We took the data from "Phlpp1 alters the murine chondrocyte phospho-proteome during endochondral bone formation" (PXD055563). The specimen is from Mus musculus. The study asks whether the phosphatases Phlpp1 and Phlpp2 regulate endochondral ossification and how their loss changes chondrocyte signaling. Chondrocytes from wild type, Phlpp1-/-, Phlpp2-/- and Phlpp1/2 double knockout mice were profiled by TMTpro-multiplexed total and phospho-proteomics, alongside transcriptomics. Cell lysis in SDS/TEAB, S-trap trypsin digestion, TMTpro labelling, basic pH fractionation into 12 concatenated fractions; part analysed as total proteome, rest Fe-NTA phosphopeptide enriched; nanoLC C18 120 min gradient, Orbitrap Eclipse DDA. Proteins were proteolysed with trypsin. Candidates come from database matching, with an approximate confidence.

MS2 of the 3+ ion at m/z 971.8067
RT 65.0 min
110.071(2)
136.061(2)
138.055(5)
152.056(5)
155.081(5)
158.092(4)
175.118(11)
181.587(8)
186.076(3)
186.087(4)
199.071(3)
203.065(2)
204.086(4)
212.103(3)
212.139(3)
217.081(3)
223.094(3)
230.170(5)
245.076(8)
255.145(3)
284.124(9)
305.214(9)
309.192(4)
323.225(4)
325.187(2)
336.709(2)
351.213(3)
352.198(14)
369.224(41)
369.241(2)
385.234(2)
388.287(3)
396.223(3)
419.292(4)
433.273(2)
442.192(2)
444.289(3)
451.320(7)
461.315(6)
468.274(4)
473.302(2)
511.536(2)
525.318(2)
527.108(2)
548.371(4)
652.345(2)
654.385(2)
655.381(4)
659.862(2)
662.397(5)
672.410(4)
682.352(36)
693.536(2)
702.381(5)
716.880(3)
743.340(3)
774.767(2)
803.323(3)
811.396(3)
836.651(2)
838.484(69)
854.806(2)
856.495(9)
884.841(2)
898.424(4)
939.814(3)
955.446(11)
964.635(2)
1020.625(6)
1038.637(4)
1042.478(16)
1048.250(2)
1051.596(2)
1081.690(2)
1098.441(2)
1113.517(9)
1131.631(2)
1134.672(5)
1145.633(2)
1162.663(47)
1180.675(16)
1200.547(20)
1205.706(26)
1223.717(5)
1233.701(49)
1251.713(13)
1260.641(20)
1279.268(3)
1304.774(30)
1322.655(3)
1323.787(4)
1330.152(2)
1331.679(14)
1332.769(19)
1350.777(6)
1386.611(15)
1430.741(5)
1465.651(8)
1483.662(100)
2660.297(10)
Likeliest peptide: [TMTpro]-RPGGPS[Phospho]PLNAVPGESASGSEPSEPPR
Reliability: confident
Molecular formula: C114[13C]7H195N34[15N]2O45P | Cleavages seen: 16 of 25 | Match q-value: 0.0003 | Protein match: Protein PRRC2A (Prrc2a, Q7TSC1) | Protein's organism: Mus musculus
Peaks accounted for: 155.081 -> PG internal, 158.092 -> y1-NH3, 175.118 -> y1, 186.087 -> NA internal, 199.071 -> ES-H2O internal, 212.103 -> PGG internal, 217.081 -> ES internal, 255.145 -> y2-NH3, 284.124 -> PGE internal, 305.214 -> intact tag, 325.187 -> PLN internal, 336.709 -> b4 2+, 351.213 -> y3-H2O, 352.198 -> y3-NH3, 369.224 -> y3, 385.234 -> b5 2+, 396.223 -> PLNA internal, 442.192 -> PGESA internal, 461.315 -> b1, 468.274 -> b7-H3PO4 2+, 655.381 -> b4-NH3, 672.410 -> b4, 682.352 -> y6, 811.396 -> y7, 838.484 -> b6-H3PO4, 898.424 -> y8, 955.446 -> y9, 1042.478 -> y10, 1113.517 -> y11, 1162.663 -> b9-H3PO4, 1200.547 -> y12, 1233.701 -> b10-H3PO4, 1260.641 -> b9, 1331.679 -> b10, 1332.769 -> b11-H3PO4, 1386.611 -> y14, 1430.741 -> b11, 1465.651 -> y15-H2O, 1483.662 -> y15